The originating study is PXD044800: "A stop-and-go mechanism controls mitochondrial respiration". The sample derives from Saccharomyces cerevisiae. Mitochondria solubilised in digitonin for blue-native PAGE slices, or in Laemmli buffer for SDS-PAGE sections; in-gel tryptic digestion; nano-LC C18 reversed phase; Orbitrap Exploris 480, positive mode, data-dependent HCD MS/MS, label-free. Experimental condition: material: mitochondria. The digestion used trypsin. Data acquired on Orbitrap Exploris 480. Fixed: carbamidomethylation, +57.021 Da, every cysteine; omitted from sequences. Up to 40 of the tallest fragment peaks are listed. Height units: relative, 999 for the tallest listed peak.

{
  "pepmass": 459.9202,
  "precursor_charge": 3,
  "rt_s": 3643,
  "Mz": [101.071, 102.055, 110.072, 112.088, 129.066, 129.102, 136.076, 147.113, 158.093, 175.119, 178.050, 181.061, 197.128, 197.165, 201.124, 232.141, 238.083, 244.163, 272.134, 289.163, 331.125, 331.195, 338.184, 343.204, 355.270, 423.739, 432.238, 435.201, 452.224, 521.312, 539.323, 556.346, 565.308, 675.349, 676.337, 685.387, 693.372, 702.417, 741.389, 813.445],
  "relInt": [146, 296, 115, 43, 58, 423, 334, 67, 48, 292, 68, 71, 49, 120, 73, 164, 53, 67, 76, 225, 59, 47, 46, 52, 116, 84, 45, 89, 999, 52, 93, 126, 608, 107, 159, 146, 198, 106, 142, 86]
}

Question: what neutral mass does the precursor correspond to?
The neutral mass is 1376.739 Da, from (m/z − 1.00728) × 3.

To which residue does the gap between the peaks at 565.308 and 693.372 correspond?
Here the gap is 128.064, a match for glutamine (Q) with its residue mass of 128.059.

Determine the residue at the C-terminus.
Arginine, written R.

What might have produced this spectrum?
KILSNEQIYNR, high

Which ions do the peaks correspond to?
* 101.071 = imm Q
* 102.055 = imm E
* 112.088 = imm R-NH3
* 136.076 = imm Y
* 158.093 = y1-NH3
* 175.119 = y1
* 201.124 = internal LS
* 272.134 = y2-NH3
* 289.163 = y2
* 331.125 = internal SNE
* 355.270 = b3
* 435.201 = y3-NH3
* 452.224 = y3
* 539.323 = b5-NH3
* 556.346 = b5
* 565.308 = y4
* 676.337 = y5-NH3
* 685.387 = b6
* 693.372 = y5
* 813.445 = b7